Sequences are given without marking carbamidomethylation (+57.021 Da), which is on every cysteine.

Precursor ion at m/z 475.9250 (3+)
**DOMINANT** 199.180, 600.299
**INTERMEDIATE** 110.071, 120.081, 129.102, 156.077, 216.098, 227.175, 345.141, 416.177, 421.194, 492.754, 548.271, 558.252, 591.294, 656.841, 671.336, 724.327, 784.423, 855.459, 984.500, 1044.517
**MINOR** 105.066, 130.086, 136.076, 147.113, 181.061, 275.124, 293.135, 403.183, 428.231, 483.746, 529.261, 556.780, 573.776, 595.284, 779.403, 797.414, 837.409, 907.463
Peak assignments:
- y1, 156.077
- y2, 293.135
- y3, 421.194
- y4, 558.252
- y5, 671.336
- y6, 784.423
- y7, 855.459
- y7^2, 428.231
- y8, 984.500
- y8^2, 492.754
- y9^2, 556.780
- y10^2, 600.299
- y11^2, 656.841
- b2, 227.175
- y2-18, 275.124
- y3-18, 403.183
- y8-18^2, 483.746
- y9-17^2, 548.271
- y10-18^2, 591.294
- a2, 199.180
- int SQ, 216.098
- int SQE, 345.141
- int SQEA, 416.177
- imm(H), 110.071
Putative peptide: LISQEALLHQHH (0.99)
Modifications: none
Monoisotopic mass: 1424.7524 Da
Precursor mass error: +0.5 ppm
Share of listed intensity explained: 81%
Cleavages seen: 11 of 11
Observed mass: 1424.753 Da
Termini: one end was not made by the enzyme

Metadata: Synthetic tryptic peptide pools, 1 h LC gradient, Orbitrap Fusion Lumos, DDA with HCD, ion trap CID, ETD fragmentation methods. Experimental condition: run type: standard; material: synthetic tryptic peptide pool. Frag. method: HCD. No biological sample was used; the peptides were synthesised.